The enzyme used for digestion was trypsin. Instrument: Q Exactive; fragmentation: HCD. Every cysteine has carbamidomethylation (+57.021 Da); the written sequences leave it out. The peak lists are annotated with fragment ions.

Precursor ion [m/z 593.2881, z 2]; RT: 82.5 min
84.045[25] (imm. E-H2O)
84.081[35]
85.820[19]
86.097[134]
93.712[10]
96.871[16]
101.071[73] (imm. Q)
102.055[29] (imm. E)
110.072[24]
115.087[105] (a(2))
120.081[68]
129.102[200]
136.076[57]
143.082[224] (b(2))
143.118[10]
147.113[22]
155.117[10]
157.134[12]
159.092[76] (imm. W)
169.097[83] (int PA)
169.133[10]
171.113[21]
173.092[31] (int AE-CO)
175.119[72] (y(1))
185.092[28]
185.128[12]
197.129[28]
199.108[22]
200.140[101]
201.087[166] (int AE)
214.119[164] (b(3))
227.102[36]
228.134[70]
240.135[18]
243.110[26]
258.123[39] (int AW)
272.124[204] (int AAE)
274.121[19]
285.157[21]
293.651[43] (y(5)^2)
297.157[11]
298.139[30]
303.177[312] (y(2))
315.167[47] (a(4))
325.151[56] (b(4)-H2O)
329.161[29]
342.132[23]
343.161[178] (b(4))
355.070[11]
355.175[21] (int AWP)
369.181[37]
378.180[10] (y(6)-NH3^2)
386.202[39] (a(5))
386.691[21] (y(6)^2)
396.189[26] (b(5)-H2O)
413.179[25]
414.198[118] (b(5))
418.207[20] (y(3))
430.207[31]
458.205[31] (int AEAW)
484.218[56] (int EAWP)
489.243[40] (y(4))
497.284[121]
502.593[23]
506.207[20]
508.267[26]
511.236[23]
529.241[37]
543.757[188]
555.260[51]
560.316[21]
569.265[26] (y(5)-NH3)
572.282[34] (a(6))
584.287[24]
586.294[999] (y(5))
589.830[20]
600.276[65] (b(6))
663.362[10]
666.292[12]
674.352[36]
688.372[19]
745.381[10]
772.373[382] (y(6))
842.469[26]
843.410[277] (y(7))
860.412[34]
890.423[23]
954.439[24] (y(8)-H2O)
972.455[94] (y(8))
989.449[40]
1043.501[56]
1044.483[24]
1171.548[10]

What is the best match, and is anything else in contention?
{"AAAEAWPADQR": "99%"}

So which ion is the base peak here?
Peak at m/z 586.294, assigned y(5): the last 5 residues (PADQR), charge 1+.

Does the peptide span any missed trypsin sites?
Missed sites: 0.